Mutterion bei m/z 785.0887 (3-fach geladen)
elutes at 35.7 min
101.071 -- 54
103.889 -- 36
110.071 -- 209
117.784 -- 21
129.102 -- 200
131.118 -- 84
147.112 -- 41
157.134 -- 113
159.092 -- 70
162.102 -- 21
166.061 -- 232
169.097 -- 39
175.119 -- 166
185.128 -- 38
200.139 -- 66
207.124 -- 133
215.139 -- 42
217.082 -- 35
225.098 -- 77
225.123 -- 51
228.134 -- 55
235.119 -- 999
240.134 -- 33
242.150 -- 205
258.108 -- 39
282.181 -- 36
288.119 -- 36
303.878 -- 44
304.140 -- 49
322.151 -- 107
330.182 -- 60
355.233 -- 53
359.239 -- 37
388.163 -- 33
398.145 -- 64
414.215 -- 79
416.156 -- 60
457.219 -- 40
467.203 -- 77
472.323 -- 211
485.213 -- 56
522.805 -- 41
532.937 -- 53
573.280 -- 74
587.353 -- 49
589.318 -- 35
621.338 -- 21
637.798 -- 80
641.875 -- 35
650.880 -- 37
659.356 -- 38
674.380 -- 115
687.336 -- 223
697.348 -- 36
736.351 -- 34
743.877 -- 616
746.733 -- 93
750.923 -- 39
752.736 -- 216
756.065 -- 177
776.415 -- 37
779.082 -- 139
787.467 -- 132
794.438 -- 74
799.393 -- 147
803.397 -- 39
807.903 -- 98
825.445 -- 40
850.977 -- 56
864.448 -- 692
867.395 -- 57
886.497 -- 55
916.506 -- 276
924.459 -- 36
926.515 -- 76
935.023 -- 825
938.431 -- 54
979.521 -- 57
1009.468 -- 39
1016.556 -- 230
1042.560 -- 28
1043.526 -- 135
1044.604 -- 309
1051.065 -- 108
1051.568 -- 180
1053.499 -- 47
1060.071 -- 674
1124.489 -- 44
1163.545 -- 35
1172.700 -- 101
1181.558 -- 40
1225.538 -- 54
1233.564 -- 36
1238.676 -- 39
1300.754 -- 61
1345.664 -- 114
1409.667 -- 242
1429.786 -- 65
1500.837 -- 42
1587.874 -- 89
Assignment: PHSYPALSAEQKKELSDIALR
How sure: very strong
Modifications: none; Precursor mass error: +0.2 ppm; Matched intensity: 57%; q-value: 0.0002; Species: Homo sapiens; Order not shown by the fragments: A19-L20
Assignments: immonium Q = 101.071 | immonium H = 110.071 | int AL-CO = 157.134 | int PA = 169.097 | y1 = 175.119 | int AL = 185.128 | a2 = 207.124 | int HS = 225.098 | b2 = 235.119 | int EQ = 258.108 | int PAL = 282.181 | int SAE = 288.119 | b3-H2O = 304.140 | b3 = 322.151 | y3 = 359.239 | int HSY = 388.163 | a4 = 457.219 | b4-H2O = 467.203 | y4 = 472.323 | b4 = 485.213 | y9++ = 522.805 | y5 = 587.353 | y11-H2O++ = 641.875 | y11++ = 650.880 | y6 = 674.380 | y13++ = 750.923 | y20+++ = 752.736 | parent-H2O+++ = 779.082 | y7 = 787.467 | y14++ = 794.438 | y15++ = 850.977 | y16++ = 886.497 | y8 = 916.506 | b9 = 924.459 | y17-NH3++ = 926.515 | y17++ = 935.023 | y18++ = 1016.556 | y9 = 1044.604 | y19-H2O++ = 1051.065 | y19-NH3++ = 1051.568 | b10 = 1053.499 | y19++ = 1060.071 | b11-H2O = 1163.545 | y10 = 1172.700 | b11 = 1181.558 | y11 = 1300.754 | y12 = 1429.786 | y13 = 1500.837 | y14 = 1587.874

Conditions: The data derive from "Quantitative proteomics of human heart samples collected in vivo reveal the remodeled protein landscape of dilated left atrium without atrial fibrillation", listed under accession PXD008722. Organism: Homo sapiens. Experimental condition: material: right atrium biopsy; clinical group: mitral valve regurgitation; fraction: 6. enzyme=trypsin. The spectra come from Q Exactive, and fragmentation was by HCD.